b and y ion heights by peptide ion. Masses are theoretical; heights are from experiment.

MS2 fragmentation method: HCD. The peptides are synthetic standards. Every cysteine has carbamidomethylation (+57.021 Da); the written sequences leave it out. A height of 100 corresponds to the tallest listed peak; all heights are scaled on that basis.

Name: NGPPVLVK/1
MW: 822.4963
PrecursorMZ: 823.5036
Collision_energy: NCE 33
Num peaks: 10
147.113 8 y1+
269.124 45 b3+
359.265 22 y3+
366.177 12 b4+
465.246 42 b5+
555.386 24 y5+
578.330 40 b6+
652.439 100 y6+
677.398 21 b7+
709.461 31 y7+

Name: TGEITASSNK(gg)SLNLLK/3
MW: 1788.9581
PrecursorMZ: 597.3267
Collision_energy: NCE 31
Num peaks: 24
147.113 52 y1+
159.076 88 b2+
187.144 8 y3++
260.197 25 y2+
288.119 100 b3+
373.281 9 y3+
401.203 16 b4+
487.324 23 y4+
565.830 26 y9++
573.288 10 b6+
600.408 14 y5+
609.346 29 y10++
644.865 30 y11++
652.328 10 b12++
687.440 64 y6+
695.388 76 y12++
751.930 37 y13++
816.452 10 y14++
844.963 20 y15++
929.578 26 y7+
1043.621 21 y8+
1130.653 28 y9+
1217.685 33 y10+
1288.722 9 y11+

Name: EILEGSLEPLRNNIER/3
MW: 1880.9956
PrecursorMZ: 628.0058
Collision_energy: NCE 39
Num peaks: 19
175.119 84 y1+
243.134 71 b2+
304.162 7 y2+
323.169 5 y5++
356.218 3 b3+
401.220 3 y6++
417.246 6 y3+
506.288 70 y8++
531.289 7 y4+
570.810 8 y9++
627.352 11 y10++
645.331 16 y5+
670.868 13 y11++
699.378 100 y12++
763.900 46 y13++
820.442 47 y14++
1011.569 4 y8+
1081.578 5 b10+
1465.765 2 b13+

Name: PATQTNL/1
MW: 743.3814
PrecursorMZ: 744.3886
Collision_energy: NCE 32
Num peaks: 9
169.097 73 b2+
246.145 14 y2+
270.145 84 b3+
347.193 26 y3+
398.203 100 b4+
475.251 12 y4+
499.251 44 b5+
576.299 10 y5+
613.294 32 b6+

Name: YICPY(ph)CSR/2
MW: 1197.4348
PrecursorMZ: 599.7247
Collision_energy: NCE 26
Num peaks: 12
175.119 2 y1+
262.151 1 y2+
277.155 18 b2+
381.636 9 y5++
422.182 1 y3+
437.185 19 b3+
461.651 100 y6++
518.193 3 y7++
665.211 4 y4+
762.264 73 y5+
922.295 49 y6+
1035.379 1 y7+

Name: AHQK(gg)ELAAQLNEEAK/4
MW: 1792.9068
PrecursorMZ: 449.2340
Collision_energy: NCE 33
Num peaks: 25
147.113 39 y1+
209.103 58 b2+
218.150 59 y2+
290.154 3 b4++
321.838 2 b8+++
337.162 26 b3+
347.193 20 y3+
354.675 9 b5++
411.217 24 b6++
416.214 3 y7++
446.735 56 b7++
476.235 50 y4+
482.254 56 b8++
529.278 6 y13+++
579.300 8 b4+
590.278 100 y5+
602.825 3 b10++
703.362 44 y6+
708.342 30 b5+
821.426 22 b6+
831.421 4 y7+
892.464 23 b7+
902.458 3 y8+
963.501 22 b8+
973.495 3 y9+

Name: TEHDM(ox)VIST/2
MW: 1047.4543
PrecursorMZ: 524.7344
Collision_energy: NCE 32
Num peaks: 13
120.066 37 y1+
207.098 50 y2+
231.098 2 b2+
315.613 10 b5++
365.147 6 b6++
368.156 8 b3+
465.205 5 b8++
483.183 16 b4+
630.219 62 b5+
681.312 2 y6+
729.287 100 b6+
842.371 25 b7+
929.403 3 b8+